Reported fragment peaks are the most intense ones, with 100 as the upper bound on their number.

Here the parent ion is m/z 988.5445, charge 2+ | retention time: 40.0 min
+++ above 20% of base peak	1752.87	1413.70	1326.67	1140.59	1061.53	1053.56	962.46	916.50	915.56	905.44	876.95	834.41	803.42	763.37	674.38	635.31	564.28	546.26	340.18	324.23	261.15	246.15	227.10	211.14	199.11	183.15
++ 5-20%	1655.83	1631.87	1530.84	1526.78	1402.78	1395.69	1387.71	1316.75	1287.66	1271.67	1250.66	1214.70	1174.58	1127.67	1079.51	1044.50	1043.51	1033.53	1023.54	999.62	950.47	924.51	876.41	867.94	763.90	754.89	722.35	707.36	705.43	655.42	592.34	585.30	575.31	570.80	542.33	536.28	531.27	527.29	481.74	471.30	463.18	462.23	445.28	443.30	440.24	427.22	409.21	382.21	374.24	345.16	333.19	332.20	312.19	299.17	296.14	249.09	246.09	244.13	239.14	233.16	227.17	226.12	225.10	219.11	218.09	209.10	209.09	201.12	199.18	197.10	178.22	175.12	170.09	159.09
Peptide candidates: {"[Delta:H(2)C(2)]-EAISHAQAAGVPIIFAINK": "90%"}
Mods: an acetaldehyde adduct on the N-terminus
Matched intensity: 54%
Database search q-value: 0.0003
Protein: Translation initiation factor IF-2 (infB, A5FJF9)
Residues: 547-565
Protein's organism: Flavobacterium johnsoniae
Order not shown by the fragments: E1-A2, P12-I13, N18-K19
What each peak is: 1061.53 b11 | 962.46 b10 | 227.10 b2 | 261.15 y2 | 763.37 b7 | 635.31 b6 | 340.18 b3 | 211.14 int. PI | 834.41 b8 | 915.56 y8 | 546.26 b5-H2O | 564.28 b5 | 183.15 int. PI-CO | 324.23 int. PII | 905.44 b9 | 199.11 a2 | 542.33 int. PIIFA | 592.34 y5 | 427.22 b4 | 445.28 y4 | 225.10 int. SH | 199.18 int. II-CO | 481.74 b10++ | 409.21 b4-H2O | 1271.67 b13 | 1033.53 a11 | 575.31 y5-NH3 | 705.43 y6 | 244.13 y2-NH3 | 374.24 y3 | 227.17 int. II | 332.20 int. IFA | 197.10 int. SH-CO | 296.14 int. SHA | 471.30 int. PIIF | 312.19 a3 | 209.10 int. HA | 209.09 b2-H2O | 1043.51 b11-H2O | 536.28 a5 | 531.27 b11++ | 219.11 int. FA | 299.17 int. AIN | 655.42 int. PIIFAI | 201.12 int. IS | 1044.50 b11-NH3

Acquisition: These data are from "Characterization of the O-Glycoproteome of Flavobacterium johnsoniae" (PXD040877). The analysed material came from Flavobacterium johnsoniae UW101. The sample: strain: UW101; material: soluble fraction; extract: SDS-PAGE gel bands, trypsin digest. Protease: trypsin. MS instrument: Orbitrap Fusion Lumos.